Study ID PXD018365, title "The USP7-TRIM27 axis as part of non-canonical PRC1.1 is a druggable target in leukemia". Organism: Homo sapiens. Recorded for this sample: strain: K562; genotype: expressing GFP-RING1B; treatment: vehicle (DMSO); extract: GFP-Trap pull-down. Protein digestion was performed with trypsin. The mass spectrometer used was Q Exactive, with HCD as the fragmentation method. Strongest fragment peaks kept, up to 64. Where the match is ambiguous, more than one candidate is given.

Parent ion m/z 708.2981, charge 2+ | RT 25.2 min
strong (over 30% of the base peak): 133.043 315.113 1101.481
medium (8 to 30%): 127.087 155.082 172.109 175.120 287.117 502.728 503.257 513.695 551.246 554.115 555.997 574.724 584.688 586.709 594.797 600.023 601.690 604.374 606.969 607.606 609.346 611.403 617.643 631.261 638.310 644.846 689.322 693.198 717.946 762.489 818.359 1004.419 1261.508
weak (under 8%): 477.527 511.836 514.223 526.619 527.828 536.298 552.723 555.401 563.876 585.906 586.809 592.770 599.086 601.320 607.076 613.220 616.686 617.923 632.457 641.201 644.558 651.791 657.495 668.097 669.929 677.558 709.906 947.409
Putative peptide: GPC(cam)PGEEGEGVGDR [99%]
Molecular formula: C55H86N18O24S | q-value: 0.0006 | Protein: Hypermethylated in cancer 2 protein (HIC2, Q96JB3) | Location: 359-372 | Species: Homo sapiens | Observed mass: 1414.582 Da | Residues whose order the peaks leave open: G1-P2, G8-E9, G10-D13
Ions assigned: 1101.481 y11, 315.113 b3, 133.043 imm(C(cam)), 155.082 b2, 127.087 a2, 1261.508 y12, 551.246 y11^2, 689.322 y7, 818.359 y8, 1004.419 y10, 287.117 a3, 175.120 y1, 503.257 y5, 631.261 y12^2, 947.409 y9